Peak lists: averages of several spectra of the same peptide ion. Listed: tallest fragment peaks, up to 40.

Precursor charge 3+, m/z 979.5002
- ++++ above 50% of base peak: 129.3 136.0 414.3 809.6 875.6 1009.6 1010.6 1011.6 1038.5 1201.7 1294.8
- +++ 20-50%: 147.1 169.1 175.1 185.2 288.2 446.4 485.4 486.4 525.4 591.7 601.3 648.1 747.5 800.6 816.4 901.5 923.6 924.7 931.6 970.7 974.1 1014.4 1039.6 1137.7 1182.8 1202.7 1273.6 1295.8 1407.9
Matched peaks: 175.1 y1 +R | 446.4 y4 +ALS | 288.2 y5 2+ +E | 809.6 y7 +PH | 923.6 y8 +N | 1038.5 y9 +D | 1201.7 y10 +Y | 601.3 y10 2+ | 591.7 b10 2+ | 1294.8 b11 +L | 648.1 b11 2+ | 1407.9 b12 +I | 136.0 imm(Y) | 924.7 y8 isotope | 1039.6 y9 isotope | 1202.7 y10 isotope | 1295.8 b11 isotope
Ranked matches: {"LNQLQREELGLIEQAYDNPHEALSR": "90%"}
Theoretical neutral mass: 2935.4788 Da
Order not fixed by the main ion series: L1-G10, E13-A15, P19-H20, A22-S24

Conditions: Organism: Zea mays. Fragmentation technique: HCD. Low-resolution MS/MS; allow 0.5 m/z on fragment masses.